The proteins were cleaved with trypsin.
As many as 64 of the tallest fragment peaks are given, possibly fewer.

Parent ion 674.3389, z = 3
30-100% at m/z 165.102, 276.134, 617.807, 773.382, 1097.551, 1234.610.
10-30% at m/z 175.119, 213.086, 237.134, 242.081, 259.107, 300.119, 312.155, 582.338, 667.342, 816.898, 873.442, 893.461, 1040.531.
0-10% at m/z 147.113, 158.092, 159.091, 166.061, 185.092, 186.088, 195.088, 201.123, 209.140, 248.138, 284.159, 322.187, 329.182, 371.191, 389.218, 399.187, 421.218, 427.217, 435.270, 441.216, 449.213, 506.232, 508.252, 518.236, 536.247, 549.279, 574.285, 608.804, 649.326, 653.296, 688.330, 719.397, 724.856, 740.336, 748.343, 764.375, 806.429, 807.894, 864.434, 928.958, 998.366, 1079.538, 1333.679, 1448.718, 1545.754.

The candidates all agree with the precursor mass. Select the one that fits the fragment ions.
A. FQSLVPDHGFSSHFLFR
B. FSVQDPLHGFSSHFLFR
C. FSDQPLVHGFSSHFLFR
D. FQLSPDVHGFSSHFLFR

It's D: FQLSPDVHGFSSHFLFR. b and y ions matched to peaks: 16 for A, 12 for B, 15 for C and 22 for D.

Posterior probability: 99%
Assigned peaks: y1-NH3 at 158.092 | y1 at 175.119 | int(SP) at 185.092 | int(HG) at 195.088 | int(LS) at 201.123 | int(VH-CO) at 209.140 | int(PD) at 213.086 | int(VH) at 237.134 | a2 at 248.138 | b2-NH3 at 259.107 | b2 at 276.134 | int(SPD) at 300.119 | int(PDV) at 312.155 | y2 at 322.187 | int(QLS) at 329.182 | b3 at 389.218 | int(SPDV) at 399.187 | y3 at 435.270 | int(PDVH) at 449.213 | int(PDVHG) at 506.232 | y9^2 at 549.279 | y4 at 582.338 | y10-H2O^2 at 608.804 | y10^2 at 617.807 | y11^2 at 667.342 | b6 at 688.330 | y5 at 719.397 | y12^2 at 724.856 | y13-H2O^2 at 764.375 | y13^2 at 773.382 | y6 at 806.429 | y14-H2O^2 at 807.894 | y14^2 at 816.898 | y15-H2O^2 at 864.434 | y15^2 at 873.442 | y7 at 893.461 | y16-NH3^2 at 928.958 | y8 at 1040.531 | y9-H2O at 1079.538 | y9 at 1097.551 | y10 at 1234.610 | y11 at 1333.679 | y13 at 1545.754